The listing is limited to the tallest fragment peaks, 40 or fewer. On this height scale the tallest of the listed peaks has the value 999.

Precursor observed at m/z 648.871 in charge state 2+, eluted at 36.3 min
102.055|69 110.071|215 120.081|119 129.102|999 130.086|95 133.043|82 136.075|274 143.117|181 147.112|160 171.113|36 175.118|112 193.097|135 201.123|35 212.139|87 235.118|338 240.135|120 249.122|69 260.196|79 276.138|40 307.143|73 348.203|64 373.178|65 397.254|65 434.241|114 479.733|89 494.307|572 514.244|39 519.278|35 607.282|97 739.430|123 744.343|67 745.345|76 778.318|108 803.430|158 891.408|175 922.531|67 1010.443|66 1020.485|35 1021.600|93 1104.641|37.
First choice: KM[Oxidation]VTIVDPHLK
Estimated probability: 0.99
Modifications: oxidation on M2
Monoisotopic mass: 1295.7271 Da
Matched intensity: 53%
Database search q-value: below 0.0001
Annotation: y1 147.112 | y2 260.196 | y3 397.254 | y4 494.307 | y8 922.531 | y9 1021.600 | b2 276.138 | b7 803.430 | b9^2+ 519.278 | y1-18 129.102 | y1-17 130.086 | y10-64 1104.641 | b2-64 212.139 | b7-64 739.430 | int. PHL 348.203 | imm H 110.071

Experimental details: The sample analysed here came from Mytilus edulis. Conditions of this sample: material: digestive gland mitochondria; extract: phosphoprotein enrichment; treatment: hypoxia-reoxygenation (10 min anoxia, 15 min reoxygenation). Enzymatic digestion was performed using trypsin. What were the spectra measured on? Q Exactive.